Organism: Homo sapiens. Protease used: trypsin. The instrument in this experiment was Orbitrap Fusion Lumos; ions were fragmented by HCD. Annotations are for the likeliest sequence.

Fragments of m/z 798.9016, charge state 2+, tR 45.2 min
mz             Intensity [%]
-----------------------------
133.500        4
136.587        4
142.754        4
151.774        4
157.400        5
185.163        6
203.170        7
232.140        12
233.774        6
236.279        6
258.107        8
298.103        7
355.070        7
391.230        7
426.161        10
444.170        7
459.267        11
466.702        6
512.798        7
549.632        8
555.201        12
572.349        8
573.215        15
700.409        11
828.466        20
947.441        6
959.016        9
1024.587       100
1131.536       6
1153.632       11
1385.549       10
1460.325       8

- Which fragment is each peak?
  232.140 (y2 +GR); 459.267 (y5 +GAV); 572.349 (y6 +L); 700.409 (y7 +Q); 828.466 (y8 +Q); 1024.587 (y10 +PV); 512.798 (y10^2+); 1153.632 (y11 +E); 444.170 (b4); 573.215 (b5 +E); 298.103 (b3-H2O); 426.161 (b4-H2O); 555.201 (b5-H2O); 258.107 (internal EQ)

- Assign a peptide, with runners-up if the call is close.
  EGEQEPVQQLGAVGR
Certainty: high, 99%

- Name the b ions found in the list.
  b4 and b5.

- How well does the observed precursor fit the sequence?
  Calculated m/z: 798.9025; error: -1.1 ppm.

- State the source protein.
  Immunoglobulin superfamily member 1 (IGSF1, Q8N6C5), residues 717 to 731.

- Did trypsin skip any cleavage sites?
  Missed sites: 0.